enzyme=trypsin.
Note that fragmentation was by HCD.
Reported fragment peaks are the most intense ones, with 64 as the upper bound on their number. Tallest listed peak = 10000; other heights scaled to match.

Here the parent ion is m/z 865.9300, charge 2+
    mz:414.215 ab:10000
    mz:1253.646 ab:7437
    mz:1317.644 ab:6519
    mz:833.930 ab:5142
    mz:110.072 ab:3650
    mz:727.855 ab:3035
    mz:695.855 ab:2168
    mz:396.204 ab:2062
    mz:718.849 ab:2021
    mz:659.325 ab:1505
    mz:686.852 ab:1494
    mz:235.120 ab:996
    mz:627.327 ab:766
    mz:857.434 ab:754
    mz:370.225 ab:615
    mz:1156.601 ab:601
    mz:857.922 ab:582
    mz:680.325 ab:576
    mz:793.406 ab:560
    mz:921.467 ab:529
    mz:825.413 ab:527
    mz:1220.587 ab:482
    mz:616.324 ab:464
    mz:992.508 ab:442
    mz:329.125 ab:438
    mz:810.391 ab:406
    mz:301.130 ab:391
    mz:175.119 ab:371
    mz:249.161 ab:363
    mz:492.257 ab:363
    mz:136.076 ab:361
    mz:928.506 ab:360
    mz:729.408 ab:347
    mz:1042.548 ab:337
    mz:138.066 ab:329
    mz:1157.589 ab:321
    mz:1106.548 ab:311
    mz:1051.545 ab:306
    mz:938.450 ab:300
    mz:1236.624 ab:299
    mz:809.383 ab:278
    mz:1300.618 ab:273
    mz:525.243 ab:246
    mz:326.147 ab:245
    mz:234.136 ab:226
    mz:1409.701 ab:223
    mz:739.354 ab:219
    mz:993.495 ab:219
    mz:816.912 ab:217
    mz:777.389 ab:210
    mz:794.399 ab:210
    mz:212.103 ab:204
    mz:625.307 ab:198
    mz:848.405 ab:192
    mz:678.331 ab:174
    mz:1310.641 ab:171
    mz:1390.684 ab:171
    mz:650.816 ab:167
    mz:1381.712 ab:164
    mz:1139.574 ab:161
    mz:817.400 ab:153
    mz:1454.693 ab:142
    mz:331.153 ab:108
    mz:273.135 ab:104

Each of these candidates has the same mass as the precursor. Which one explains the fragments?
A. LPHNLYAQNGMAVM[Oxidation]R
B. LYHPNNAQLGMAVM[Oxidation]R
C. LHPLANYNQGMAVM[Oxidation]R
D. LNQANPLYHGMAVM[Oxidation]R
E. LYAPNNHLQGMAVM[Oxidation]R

B

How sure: 0.99
Identified fragments:
175.119	y1+
492.257	y4+
680.325	y6+
793.406	y7+
921.467	y8+
992.508	y9+
1106.548	y10+
1220.587	y11+
1317.644	y12+
659.325	y12++
1454.693	y13+
727.855	y13++
809.383	y14++
414.215	b3+
625.307	b5+
739.354	b6+
810.391	b7+
938.450	b8+
1310.641	b12+
1409.701	b13+
616.324	y6-CH4SO+
729.408	y7-CH4SO+
928.506	y9-CH4SO+
1042.548	y10-CH4SO+
1253.646	y12-CH4SO+
1300.618	y12-NH3+
627.327	y12-CH4SO++
650.816	y12-NH3++
695.855	y13-CH4SO++
777.389	y14-CH4SO++
396.204	b3-H2O+
249.161	a2+
1381.712	a13+
833.930	precursor-CH4SO++
212.103	internal PN
235.120	internal HP
273.135	internal YH-CO
301.130	internal YH
326.147	internal PNN
525.243	internal PNNAQ
110.072	Imm-H
136.076	Imm-Y